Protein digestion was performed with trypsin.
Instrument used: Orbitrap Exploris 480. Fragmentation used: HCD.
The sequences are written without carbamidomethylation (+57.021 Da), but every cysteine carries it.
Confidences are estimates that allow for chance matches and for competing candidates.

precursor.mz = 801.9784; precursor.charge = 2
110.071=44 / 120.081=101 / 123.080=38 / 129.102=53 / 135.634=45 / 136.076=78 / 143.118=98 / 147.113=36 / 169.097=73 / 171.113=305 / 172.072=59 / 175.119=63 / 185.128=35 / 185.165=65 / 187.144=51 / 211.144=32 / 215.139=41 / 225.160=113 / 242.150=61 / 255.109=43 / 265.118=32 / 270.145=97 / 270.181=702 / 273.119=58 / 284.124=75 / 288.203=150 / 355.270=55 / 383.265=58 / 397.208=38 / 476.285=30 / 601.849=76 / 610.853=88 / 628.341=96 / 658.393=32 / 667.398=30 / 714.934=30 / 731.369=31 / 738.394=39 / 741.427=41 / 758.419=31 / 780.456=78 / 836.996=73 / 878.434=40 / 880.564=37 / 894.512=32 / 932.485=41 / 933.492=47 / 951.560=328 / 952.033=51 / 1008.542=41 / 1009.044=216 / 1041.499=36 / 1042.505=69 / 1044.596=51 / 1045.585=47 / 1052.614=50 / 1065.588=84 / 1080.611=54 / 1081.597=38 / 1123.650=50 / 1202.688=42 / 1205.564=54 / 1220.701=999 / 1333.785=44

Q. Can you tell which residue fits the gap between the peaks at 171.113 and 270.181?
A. Here the gap is 99.068, a match for valine (V) with its residue mass of 99.068.

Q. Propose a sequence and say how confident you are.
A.
1. AVVIPATPLLGPADLR	almost certain

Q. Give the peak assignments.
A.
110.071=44 [unknown] / 120.081=101 [unknown] / 123.080=38 [unknown] / 129.102=53 [unknown] / 135.634=45 [unknown] / 136.076=78 [unknown] / 143.118=98 [a2+] / 147.113=36 [unknown] / 169.097=73 [PA internal] / 171.113=305 [b2+] / 172.072=59 [unknown] / 175.119=63 [y1+] / 185.128=35 [unknown] / 185.165=65 [unknown] / 187.144=51 [unknown] / 211.144=32 [IP internal] / 215.139=41 [unknown] / 225.160=113 [unknown] / 242.150=61 [unknown] / 255.109=43 [unknown] / 265.118=32 [unknown] / 270.145=97 [PAT internal] / 270.181=702 [b3+] / 273.119=58 [unknown] / 284.124=75 [PAD internal] / 288.203=150 [y2+] / 355.270=55 [a4+] / 383.265=58 [b4+] / 397.208=38 [PADL internal] / 476.285=30 [y9++] / 601.849=76 [y12-H2O++] / 610.853=88 [y12++] / 628.341=96 [y6+] / 658.393=32 [y13-H2O++] / 667.398=30 [y13++] / 714.934=30 [unknown] / 731.369=31 [unknown] / 738.394=39 [unknown] / 741.427=41 [y7+] / 758.419=31 [unknown] / 780.456=78 [unknown] / 836.996=73 [unknown] / 878.434=40 [unknown] / 880.564=37 [unknown] / 894.512=32 [unknown] / 932.485=41 [unknown] / 933.492=47 [unknown] / 951.560=328 [y9+] / 952.033=51 [unknown] / 1008.542=41 [unknown] / 1009.044=216 [unknown] / 1041.499=36 [unknown] / 1042.505=69 [unknown] / 1044.596=51 [unknown] / 1045.585=47 [unknown] / 1052.614=50 [y10+] / 1065.588=84 [unknown] / 1080.611=54 [unknown] / 1081.597=38 [unknown] / 1123.650=50 [y11+] / 1202.688=42 [y12-H2O+] / 1205.564=54 [unknown] / 1220.701=999 [y12+] / 1333.785=44 [y13+]

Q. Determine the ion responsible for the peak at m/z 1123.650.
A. m/z 1123.650 is y11+: the last 11 residues (ATPLLGPADLR), charge 1+.

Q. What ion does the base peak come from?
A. The identity of the m/z 1220.701 peak is y12+: the last 12 residues (PATPLLGPADLR), charge 1+.

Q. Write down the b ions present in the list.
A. b2, b3 and b4.

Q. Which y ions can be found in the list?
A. y1, y2, y6, y7, y9, y10, y11, y12 and y13.